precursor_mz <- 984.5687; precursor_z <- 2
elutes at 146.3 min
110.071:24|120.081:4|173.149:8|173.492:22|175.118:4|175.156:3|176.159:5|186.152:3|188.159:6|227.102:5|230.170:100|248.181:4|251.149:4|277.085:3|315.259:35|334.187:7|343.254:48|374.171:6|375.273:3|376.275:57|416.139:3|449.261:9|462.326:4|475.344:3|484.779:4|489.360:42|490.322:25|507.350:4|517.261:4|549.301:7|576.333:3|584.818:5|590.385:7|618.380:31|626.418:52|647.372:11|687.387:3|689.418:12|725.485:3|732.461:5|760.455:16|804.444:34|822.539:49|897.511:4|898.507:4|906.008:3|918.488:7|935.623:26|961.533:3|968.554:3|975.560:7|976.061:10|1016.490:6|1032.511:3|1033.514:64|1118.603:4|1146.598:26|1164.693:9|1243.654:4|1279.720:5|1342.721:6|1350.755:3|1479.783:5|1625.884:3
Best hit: (tmt)-IFQADNDLPVHLK(tmt) (0.99)
Theoretical neutral mass: 1967.1246 Da
Explained intensity: 81%
Marked peaks:
230.170	tag ion
1033.514	b(7)
376.275	y(1)
626.418	y(3)
822.539	y(5)
343.254	b(1)
489.360	y(2)
315.259	a(1)
804.444	b(5)
618.380	b(3)
1146.598	b(8)
935.623	y(6)
490.322	b(2)
110.071	H immonium
689.418	b(4)
976.061	precursor-NH3^2
1164.693	y(8)
918.488	b(6)
975.560	precursor-H2O^2
334.187	internal PVH
590.385	a(3)
1342.721	b(10)
1016.490	b(7)-NH3
1479.783	b(11)
1279.720	y(9)
1243.654	b(9)
462.326	a(2)
1118.603	a(8)
251.149	internal HL
120.081	F immonium
725.485	y(4)
416.139	internal ADND
1625.884	y(12)
1350.755	y(10)

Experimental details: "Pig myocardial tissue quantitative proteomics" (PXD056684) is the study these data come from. Origin (species): Sus scrofa domesticus. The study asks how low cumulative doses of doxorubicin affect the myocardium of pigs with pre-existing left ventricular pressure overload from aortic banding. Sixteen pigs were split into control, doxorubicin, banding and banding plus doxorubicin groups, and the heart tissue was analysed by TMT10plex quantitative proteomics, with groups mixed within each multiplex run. Recorded for this sample: strain: Large White; material: myocardial tissue. Proteins were digested with trypsin. The spectra come from Orbitrap Fusion, and fragmentation was by HCD.